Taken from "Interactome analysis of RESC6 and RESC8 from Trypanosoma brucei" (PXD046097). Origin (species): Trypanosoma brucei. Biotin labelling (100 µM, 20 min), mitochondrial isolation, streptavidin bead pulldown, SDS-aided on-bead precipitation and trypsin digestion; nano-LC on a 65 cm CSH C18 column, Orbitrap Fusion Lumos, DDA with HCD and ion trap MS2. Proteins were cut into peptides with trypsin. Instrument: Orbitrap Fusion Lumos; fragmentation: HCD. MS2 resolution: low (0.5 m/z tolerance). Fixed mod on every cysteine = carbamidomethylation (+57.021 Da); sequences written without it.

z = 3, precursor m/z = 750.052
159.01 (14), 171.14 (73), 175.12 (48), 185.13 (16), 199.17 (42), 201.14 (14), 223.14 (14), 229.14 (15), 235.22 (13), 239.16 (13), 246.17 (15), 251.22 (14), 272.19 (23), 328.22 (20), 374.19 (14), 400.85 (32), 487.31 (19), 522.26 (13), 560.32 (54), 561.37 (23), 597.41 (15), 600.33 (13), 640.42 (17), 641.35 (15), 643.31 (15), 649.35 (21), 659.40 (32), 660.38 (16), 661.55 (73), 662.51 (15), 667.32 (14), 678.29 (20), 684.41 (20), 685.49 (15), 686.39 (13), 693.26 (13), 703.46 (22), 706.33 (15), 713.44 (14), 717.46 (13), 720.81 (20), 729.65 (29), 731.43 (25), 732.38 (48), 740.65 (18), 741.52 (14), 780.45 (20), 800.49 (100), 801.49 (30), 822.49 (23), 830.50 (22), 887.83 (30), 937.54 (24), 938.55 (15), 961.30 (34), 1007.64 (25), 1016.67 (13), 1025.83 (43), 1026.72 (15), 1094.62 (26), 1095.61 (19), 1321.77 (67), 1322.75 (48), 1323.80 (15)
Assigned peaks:
171.14 a2
175.12 y1
199.17 b2
328.22 b3
374.19 y3
400.85 y7 2+
487.31 y4
560.32 y10-H2O 2+
661.55 y12 2+
703.46 y6
780.45 y14 2+
800.49 y7
801.49 y7 isotope
887.83 y16 2+
937.54 y8
938.55 y8 isotope
961.30 y17 2+
1016.67 y18-H2O 2+
1025.83 y18 2+
1321.77 y12
1322.75 y12 isotope
Matches:
  VVEFDVTHPSSIHPSEIAQR, 0.99
Elemental formula: C99H154N28O32; Monoisotopic mass: 2247.1284 Da; Matched intensity: 51%; Bonds covered: 11 of 19; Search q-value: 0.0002; Protein match: Flagellar attachment zone protein 1 conserved domain-containing protein (Tb07.28B13.760, Q57WE8); Taxon: Trypanosoma brucei; Residues whose order the peaks leave open: D5-V6, T7-H8, P9-I12, S15-E16, A18-Q19